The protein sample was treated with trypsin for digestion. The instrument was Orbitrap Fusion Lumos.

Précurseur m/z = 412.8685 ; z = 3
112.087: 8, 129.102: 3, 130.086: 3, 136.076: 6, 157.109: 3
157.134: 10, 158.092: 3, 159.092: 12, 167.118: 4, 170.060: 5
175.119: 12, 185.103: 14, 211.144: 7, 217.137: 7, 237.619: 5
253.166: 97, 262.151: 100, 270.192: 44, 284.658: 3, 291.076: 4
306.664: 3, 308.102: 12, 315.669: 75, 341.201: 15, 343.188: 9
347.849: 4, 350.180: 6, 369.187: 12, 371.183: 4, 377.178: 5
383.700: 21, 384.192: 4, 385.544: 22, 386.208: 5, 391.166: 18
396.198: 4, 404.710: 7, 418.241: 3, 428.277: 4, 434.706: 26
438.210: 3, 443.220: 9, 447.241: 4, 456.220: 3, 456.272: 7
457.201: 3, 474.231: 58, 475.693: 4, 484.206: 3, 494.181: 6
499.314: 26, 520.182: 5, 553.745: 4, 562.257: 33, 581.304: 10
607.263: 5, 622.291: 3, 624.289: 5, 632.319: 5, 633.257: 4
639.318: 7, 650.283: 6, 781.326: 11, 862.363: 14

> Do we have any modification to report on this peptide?
Yes. The peptide carries the following: trioxidation on C4.

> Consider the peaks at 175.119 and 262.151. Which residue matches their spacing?
The spacing of 87.032 matches serine (S), whose residue mass is 87.032.

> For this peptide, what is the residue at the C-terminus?
Arginine (R).

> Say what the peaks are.
112.09: imm R-NH3, 157.11: y1-H2O, 158.09: y1-NH3, 159.09: imm W, 175.12: y1, 237.62: y4²⁺, 253.17: b2-NH3, 262.15: y2, 270.19: b2, 306.66: y5-H2O²⁺, 308.10: int C(triox)R, 315.67: y5²⁺, 343.19: int RW, 369.19: int RPD, 377.18: y3, 391.17: y6²⁺, 428.28: a3, 456.22: y4-H2O, 456.27: b3, 457.20: y4-NH3, 474.23: y4, 475.69: y7-NH3²⁺, 484.21: y7²⁺, 494.18: int RWC(triox), 520.18: int C(triox)RPD, 553.75: y8-NH3²⁺, 562.26: y8²⁺, 607.26: b4, 650.28: int RWC(triox)R, 781.33: y6

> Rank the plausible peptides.
1. IRWC(triox)RPDSR - 0.90

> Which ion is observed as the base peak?
For m/z 262.151, the assignment is y2: the last 2 residues (SR), charge 1+.

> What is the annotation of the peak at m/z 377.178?
m/z 377.178 is assigned as y3, that is, the last 3 residues (DSR), charge 1+.